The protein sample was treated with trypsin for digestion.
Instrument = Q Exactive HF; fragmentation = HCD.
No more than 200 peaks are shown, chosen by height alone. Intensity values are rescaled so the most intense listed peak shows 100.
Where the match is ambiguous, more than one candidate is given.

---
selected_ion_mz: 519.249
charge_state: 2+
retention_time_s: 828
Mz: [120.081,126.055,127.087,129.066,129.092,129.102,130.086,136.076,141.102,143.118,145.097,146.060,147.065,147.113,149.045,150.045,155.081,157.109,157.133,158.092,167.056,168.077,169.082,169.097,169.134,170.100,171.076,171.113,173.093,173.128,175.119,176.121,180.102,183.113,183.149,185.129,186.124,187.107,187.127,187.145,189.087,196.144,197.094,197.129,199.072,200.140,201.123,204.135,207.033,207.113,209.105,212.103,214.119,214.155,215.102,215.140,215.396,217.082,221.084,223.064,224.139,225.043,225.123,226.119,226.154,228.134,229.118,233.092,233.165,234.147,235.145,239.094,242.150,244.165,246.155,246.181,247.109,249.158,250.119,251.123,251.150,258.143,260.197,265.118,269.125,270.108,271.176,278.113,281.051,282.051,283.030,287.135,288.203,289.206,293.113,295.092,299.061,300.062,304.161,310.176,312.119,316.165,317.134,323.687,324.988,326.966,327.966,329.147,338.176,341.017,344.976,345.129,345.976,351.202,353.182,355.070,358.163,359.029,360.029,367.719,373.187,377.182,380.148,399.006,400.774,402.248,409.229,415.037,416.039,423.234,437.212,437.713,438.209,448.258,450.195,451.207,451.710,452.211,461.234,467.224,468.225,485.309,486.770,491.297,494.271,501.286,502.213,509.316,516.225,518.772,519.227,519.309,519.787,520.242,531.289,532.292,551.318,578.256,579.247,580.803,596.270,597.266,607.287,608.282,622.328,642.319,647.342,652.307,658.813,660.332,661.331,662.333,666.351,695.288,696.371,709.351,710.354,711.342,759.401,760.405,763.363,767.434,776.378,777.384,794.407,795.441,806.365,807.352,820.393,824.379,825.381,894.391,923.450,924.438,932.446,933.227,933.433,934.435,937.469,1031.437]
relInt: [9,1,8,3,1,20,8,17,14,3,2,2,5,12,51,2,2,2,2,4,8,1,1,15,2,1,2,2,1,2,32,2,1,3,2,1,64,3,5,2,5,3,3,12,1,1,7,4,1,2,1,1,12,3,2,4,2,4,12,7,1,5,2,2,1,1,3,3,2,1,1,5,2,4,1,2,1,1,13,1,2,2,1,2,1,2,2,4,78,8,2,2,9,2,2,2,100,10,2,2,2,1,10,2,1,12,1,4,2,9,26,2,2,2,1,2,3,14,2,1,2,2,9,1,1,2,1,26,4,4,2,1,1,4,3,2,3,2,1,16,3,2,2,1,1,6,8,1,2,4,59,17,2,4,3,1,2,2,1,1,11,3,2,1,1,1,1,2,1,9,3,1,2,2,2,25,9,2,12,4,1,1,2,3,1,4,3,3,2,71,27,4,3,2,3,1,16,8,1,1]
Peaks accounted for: y6 = 824.379 | a2 = 186.124 | y1 = 175.119 | y6 13C = 825.381 | y5 = 709.351 | immonium Y = 136.076 | y3 = 467.224 | b2 = 214.119 | y4 = 596.270 | y5 13C = 710.354 | a2 13C = 187.127 | b3 = 329.147 | y1-17 = 158.092 | internal-DLE = 358.163 | b2-17 = 197.094 | y3-17 = 450.195 | y3 13C = 468.225 | y6-17 = 807.352 | y6-18 = 806.365 | y7 = 923.450 | y2-17 = 287.135 | y2 = 304.161 | b3-17 = 312.119 | y4-18 = 578.256 | y1 13C = 176.121 | y1-18 = 157.109 | y4-17 = 579.247
Likeliest peptide: NVDLEYER
Assignment confidence: 0.99
Formula: C44H68N12O17; Calculated mass: 1036.4825 Da; Backbone bonds with an ion: 7 of 7; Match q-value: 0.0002; Neutral mass: 1036.483 Da; Stretches of unproven order: none